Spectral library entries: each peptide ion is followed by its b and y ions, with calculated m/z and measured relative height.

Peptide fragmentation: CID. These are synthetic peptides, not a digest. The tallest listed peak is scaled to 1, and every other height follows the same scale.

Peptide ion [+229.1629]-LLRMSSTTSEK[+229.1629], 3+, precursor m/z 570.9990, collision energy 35
m/z: 306.723; I: 0.09; annotation: b3^2
m/z: 343.254; I: 0.06; annotation: b1
m/z: 347.203; I: 0.02; annotation: y4^2
m/z: 372.244; I: 0.02; annotation: b4^2
m/z: 376.276; I: 1.00; annotation: y1
m/z: 397.727; I: 0.04; annotation: y5^2
m/z: 415.760; I: 0.04; annotation: b5^2
m/z: 456.338; I: 0.08; annotation: b2
m/z: 459.276; I: 0.09; annotation: b6^2
m/z: 484.759; I: 0.02; annotation: y7^2
m/z: 505.318; I: 0.21; annotation: y2
m/z: 509.799; I: 0.09; annotation: b7^2
m/z: 550.279; I: 0.32; annotation: y8^2
m/z: 560.323; I: 0.13; annotation: b8^2
m/z: 592.350; I: 0.36; annotation: y3
m/z: 603.839; I: 0.13; annotation: b9^2
m/z: 612.439; I: 0.04; annotation: b3
m/z: 628.329; I: 0.06; annotation: y9^2
m/z: 668.361; I: 0.28; annotation: b10^2
m/z: 684.871; I: 0.11; annotation: y10^2
m/z: 693.398; I: 0.25; annotation: y4
m/z: 794.446; I: 0.11; annotation: y5
m/z: 881.478; I: 0.04; annotation: y6
m/z: 968.510; I: 0.02; annotation: y7
m/z: 1018.592; I: 0.02; annotation: b7
m/z: 1099.550; I: 0.04; annotation: y8

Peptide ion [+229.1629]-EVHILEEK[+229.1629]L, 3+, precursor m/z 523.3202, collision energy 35
m/z: 298.174; I: 0.84; annotation: b3^2
m/z: 354.716; I: 1.00; annotation: b4^2
m/z: 359.213; I: 0.08; annotation: b1
m/z: 411.258; I: 0.59; annotation: b5^2
m/z: 430.768; I: 0.14; annotation: y5^2
m/z: 458.281; I: 0.16; annotation: b2
m/z: 475.779; I: 0.73; annotation: b6^2
m/z: 487.310; I: 0.14; annotation: y6^2
m/z: 489.360; I: 0.30; annotation: y2
m/z: 540.300; I: 0.41; annotation: b7^2
m/z: 595.340; I: 0.78; annotation: b3
m/z: 605.374; I: 0.08; annotation: y8^2
m/z: 618.402; I: 0.43; annotation: y3
m/z: 708.424; I: 0.16; annotation: b4
m/z: 747.445; I: 0.68; annotation: y4
m/z: 860.529; I: 0.41; annotation: y5
m/z: 973.613; I: 0.03; annotation: y6

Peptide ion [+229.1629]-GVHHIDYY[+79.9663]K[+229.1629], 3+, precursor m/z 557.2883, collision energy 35
m/z: 262.163; I: 0.02; annotation: b3^2
m/z: 287.192; I: 0.03; annotation: b1
m/z: 330.693; I: 1.00; annotation: b4^2
m/z: 376.276; I: 0.25; annotation: y1
m/z: 386.260; I: 0.14; annotation: b2
m/z: 387.235; I: 0.59; annotation: b5^2
m/z: 391.688; I: 0.14; annotation: y3^2
m/z: 444.748; I: 0.95; annotation: b6^2
m/z: 449.201; I: 0.07; annotation: y4^2
m/z: 505.743; I: 0.15; annotation: y5^2
m/z: 523.319; I: 0.84; annotation: b3
m/z: 526.280; I: 0.39; annotation: b7^2
m/z: 574.273; I: 0.24; annotation: y6^2
m/z: 619.305; I: 0.22; annotation: y2
m/z: 642.802; I: 0.03; annotation: y7^2
m/z: 647.795; I: 0.09; annotation: b8^2
m/z: 660.378; I: 0.23; annotation: b4
m/z: 773.462; I: 0.04; annotation: b5
m/z: 782.369; I: 0.67; annotation: y3
m/z: 888.489; I: 0.09; annotation: b6
m/z: 897.396; I: 0.76; annotation: y4
m/z: 1010.480; I: 0.19; annotation: y5

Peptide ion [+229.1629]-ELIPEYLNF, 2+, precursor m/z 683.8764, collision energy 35
m/z: 280.129; I: 0.10; annotation: y2
m/z: 393.213; I: 0.05; annotation: y3
m/z: 472.297; I: 0.01; annotation: b2
m/z: 556.277; I: 0.05; annotation: y4
m/z: 585.381; I: 1.00; annotation: b3
m/z: 782.372; I: 0.56; annotation: y6
m/z: 811.476; I: 0.18; annotation: b5
m/z: 974.540; I: 0.25; annotation: b6
m/z: 1087.624; I: 0.30; annotation: b7

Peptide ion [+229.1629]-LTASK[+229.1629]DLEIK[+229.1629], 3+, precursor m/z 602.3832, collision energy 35
m/z: 343.254; I: 0.11; annotation: b1
m/z: 376.276; I: 0.16; annotation: y1
m/z: 444.302; I: 0.05; annotation: b2
m/z: 480.318; I: 0.09; annotation: b5^2
m/z: 489.360; I: 0.30; annotation: y2
m/z: 515.339; I: 0.05; annotation: b3
m/z: 537.832; I: 1.00; annotation: b6^2
m/z: 594.374; I: 0.10; annotation: b7^2
m/z: 618.402; I: 0.09; annotation: y3
m/z: 645.905; I: 0.11; annotation: y7^2
m/z: 658.895; I: 0.50; annotation: b8^2
m/z: 681.424; I: 0.14; annotation: y8^2
m/z: 715.437; I: 0.18; annotation: b9^2
m/z: 731.486; I: 0.84; annotation: y4
m/z: 846.513; I: 0.07; annotation: y5
m/z: 1074.656; I: 0.03; annotation: b6
m/z: 1316.783; I: 0.02; annotation: b8

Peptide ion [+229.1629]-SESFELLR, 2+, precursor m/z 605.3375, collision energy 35
m/z: 175.119; I: 0.10; annotation: y1
m/z: 288.203; I: 0.03; annotation: y2
m/z: 317.202; I: 0.08; annotation: b1
m/z: 401.287; I: 0.52; annotation: y3
m/z: 446.245; I: 0.25; annotation: b2
m/z: 447.240; I: 0.03; annotation: y7^2
m/z: 530.330; I: 0.04; annotation: y4
m/z: 533.277; I: 0.12; annotation: b3
m/z: 677.398; I: 0.06; annotation: y5
m/z: 680.345; I: 0.15; annotation: b4
m/z: 764.430; I: 0.31; annotation: y6
m/z: 809.388; I: 1.00; annotation: b5
m/z: 893.473; I: 0.11; annotation: y7
m/z: 922.472; I: 0.66; annotation: b6
m/z: 1035.556; I: 0.39; annotation: b7